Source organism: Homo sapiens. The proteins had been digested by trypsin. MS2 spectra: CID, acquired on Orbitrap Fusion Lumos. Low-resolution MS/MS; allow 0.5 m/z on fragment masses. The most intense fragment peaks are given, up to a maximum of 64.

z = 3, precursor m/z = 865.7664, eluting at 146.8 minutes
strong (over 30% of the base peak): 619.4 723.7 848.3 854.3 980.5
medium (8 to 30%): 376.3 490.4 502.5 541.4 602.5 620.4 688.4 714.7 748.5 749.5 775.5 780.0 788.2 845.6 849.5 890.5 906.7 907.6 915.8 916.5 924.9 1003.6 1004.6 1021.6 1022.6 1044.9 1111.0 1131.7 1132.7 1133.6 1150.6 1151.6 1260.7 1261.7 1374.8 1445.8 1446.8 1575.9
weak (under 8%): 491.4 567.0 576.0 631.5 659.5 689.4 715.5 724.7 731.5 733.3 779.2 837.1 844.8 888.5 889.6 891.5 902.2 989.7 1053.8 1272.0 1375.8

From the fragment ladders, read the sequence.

The precursor at m/z 865.7664 with charge 3+ has a neutral mass of 2594.277 Da.

y series (read from the C-terminus; start 19.018, water plus a proton):
y1 376.3: +357.3 = K(+229.16)
y2 490.4: +114.1 = N
y3 619.4: +129.0 = E
y4 748.5: +129.1 = E
y5 849.5: +101.0 = T
y6 906.7: +57.2 = G
y7 1021.6: +114.9 = D
y8 1150.6: +129.0 = E
Step from the last y ion to MH+: 1444.7 = unidentified residues

Reading the b ions from the N-terminus, with a proton (1.007) as the start:
b ion 541.4: +540.4 = unidentified residues
b ion 775.5: +234.1 = maybe A + Y, or F + S, or H + P, or M(+15.99) + S; order not shown
b ion 890.5: +115.0 = D
b ion 1003.6: +113.1 = L/I
b ion 1131.7: +128.1 = Q
b ion 1260.7: +129.0 = E
b ion 1374.8: +114.1 = N
b ion 1445.8: +71.0 = A

Combined: [540.4][234.1]DLQENAEDGTEENK[+229.1629]. These steps give only the mass of each gap. Mass does not tell L from I, so L stands for either.

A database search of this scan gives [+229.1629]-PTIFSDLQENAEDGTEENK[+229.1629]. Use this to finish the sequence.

[+229.1629]-PTI weighs 540.347, for the gap of 540.4.
FS weighs 234.100, for the gap of 234.1.
Peptide mass: 2594.275 Da (calculated).

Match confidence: very high, 99%
Annotation: 376.3: y1; 490.4: y2; 619.4: y3; 748.5: y4; 849.5: y5; 906.7: y6; 1021.6: y7; 1150.6: y8; 576.0: y8++; 541.4: b3; 775.5: b5; 890.5: b6; 1003.6: b7; 1131.7: b8; 1260.7: b9; 1374.8: b10; 1445.8: b11; 723.7: b11++; 845.6: b13++; 924.9: b15++; 1053.8: b17++; 1111.0: b18++; 731.5: y4-NH3; 888.5: y6-H2O; 889.6: y6-NH3; 1132.7: y8-H2O; 659.5: y10-H2O++; 902.2: y14-H2O++; 502.5: b7++ or y7-H2O++; 602.5: y9-H2O++ or y3-NH3; 491.4: y2 M+1; 620.4: y3 M+1; 749.5: y4 M+1; 891.5: b6 M+1; 907.6: y6 M+1; 1022.6: y7 M+1; 1151.6: y8 M+1; 1375.8: b10 M+1